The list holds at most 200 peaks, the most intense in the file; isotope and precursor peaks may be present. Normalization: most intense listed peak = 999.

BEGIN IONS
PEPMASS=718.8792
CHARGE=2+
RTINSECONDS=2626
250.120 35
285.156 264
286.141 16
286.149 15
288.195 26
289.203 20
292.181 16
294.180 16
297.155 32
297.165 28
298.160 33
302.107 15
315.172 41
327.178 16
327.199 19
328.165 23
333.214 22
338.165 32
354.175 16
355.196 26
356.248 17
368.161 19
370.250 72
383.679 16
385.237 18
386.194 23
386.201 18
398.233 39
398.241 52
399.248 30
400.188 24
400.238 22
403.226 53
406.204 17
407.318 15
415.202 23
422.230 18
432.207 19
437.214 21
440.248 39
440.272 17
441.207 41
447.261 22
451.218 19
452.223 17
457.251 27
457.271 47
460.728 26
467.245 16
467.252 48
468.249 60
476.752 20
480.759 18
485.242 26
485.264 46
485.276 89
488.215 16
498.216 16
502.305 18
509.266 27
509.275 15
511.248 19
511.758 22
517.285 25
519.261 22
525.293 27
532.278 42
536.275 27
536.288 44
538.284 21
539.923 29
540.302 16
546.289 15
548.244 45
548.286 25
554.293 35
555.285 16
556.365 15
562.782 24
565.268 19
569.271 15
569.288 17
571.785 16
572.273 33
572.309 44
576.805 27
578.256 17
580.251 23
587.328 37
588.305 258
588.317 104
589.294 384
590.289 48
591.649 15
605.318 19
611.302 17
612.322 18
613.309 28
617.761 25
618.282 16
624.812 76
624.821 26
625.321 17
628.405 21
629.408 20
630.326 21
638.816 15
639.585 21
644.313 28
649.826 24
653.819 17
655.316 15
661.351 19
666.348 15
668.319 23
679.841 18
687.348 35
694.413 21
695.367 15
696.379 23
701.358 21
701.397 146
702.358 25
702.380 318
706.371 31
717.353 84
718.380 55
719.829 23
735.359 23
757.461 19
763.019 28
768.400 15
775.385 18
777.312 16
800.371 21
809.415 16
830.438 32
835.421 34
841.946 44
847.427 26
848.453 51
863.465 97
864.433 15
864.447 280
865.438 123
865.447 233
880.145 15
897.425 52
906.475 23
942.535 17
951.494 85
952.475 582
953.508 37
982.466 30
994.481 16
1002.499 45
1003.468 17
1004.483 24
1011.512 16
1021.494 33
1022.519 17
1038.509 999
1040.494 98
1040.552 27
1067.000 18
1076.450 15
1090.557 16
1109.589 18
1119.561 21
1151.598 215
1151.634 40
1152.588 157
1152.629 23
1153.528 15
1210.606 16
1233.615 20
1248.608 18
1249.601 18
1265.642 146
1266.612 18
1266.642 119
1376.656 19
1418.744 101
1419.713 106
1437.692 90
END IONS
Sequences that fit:
- AVNLSSYIGQN[Deamidated]IR as its M+1 isotope: 0.80
- AVNLSSYIGQ[Deamidated]NIR as its M+1 isotope: 0.05
Measured neutral mass: 1435.744 Da (M+1 peak)
Fragment annotation for the first candidate:
- b3, 285.16
- VNL internal, 327.20
- y3-NH3, 386.20
- b4, 398.24
- b4 iso1, 399.25
- y3, 403.23
- LSSY internal, 451.22
- y8-H2O++, 467.25
- b5-H2O, 467.25
- b5-NH3, 468.25
- b5, 485.28
- y9-NH3++, 511.25
- b6-H2O, 554.29
- b6-NH3, 555.29
- b6, 572.31
- y5, 588.31
- y11-NH3++, 624.81
- y6, 701.40
- precursor++, 718.38
- b7, 735.36
- b8-H2O, 830.44
- y7-NH3, 847.43
- b8, 848.45
- y7, 864.45
- y7 iso1, 865.45
- y8, 951.49
- y9-NH3, 1021.49
- y9, 1038.51
- y10, 1151.60
- y11-NH3, 1248.61
- y11-NH3 iso1, 1249.60
- y11, 1265.64
- y11 iso1, 1266.64

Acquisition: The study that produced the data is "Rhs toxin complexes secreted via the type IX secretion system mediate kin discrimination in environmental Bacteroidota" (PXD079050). This one is from Chryseobacterium nematophagum. The study asks how Rhs toxin complexes (RtnA, RtnB, RtnC) of Chryseobacterium nematophagum are secreted and whether secretion depends on the type IX secretion system. Culture supernatant proteins (secretomes) from wild type and a T9SS mutant were compared by label-free proteomics, three replicates each. Conditions of this sample: material: culture supernatant (secreted proteins); genotype: wild type; time: overnight culture; extract: TCA precipitation. Cleaved with trypsin. Measured on timsTOF HT.